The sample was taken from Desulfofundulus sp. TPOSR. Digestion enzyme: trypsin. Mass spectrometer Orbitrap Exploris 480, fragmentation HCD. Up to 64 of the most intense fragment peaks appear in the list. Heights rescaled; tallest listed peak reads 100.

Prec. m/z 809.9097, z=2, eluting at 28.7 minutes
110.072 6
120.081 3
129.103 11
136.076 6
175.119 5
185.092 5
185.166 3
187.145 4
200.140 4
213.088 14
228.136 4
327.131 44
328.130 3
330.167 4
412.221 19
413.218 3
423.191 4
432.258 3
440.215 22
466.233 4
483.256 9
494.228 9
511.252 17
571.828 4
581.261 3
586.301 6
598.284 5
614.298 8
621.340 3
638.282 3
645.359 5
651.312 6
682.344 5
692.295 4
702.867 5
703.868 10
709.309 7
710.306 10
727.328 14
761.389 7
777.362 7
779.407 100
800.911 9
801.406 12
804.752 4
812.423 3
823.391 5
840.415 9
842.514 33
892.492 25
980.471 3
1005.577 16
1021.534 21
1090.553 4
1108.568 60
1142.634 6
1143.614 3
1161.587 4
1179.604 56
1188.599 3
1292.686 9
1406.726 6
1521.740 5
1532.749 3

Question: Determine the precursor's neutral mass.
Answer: 1617.805 Da [(m/z − 1.00728) × 2].

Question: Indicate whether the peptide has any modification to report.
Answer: No, none to report.

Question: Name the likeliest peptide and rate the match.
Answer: {"PDNLASEIPSYREK": "high"}

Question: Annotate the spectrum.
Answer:
432.258: y3
779.407: y6
892.492: y7
1021.534: y8
1108.568: y9
1179.604: y10
1292.686: y11
1406.726: y12
703.868: y12++
761.389: y13++
213.088: b2
327.131: b3
440.215: b4
511.252: b5
598.284: b6
727.328: b7
840.415: b8
129.103: y1-H2O
1090.553: y9-H2O
1161.587: y10-H2O
423.191: b4-NH3
494.228: b5-NH3
581.261: b6-NH3
710.306: b7-NH3
823.391: b8-NH3
185.092: a2
412.221: a4
483.256: a5
800.911: precursor-H2O++
200.140: int. NL-CO
228.136: int. NL
330.167: int. SEI
136.076: imm(Y)
801.406: precursor-H2O++ M+1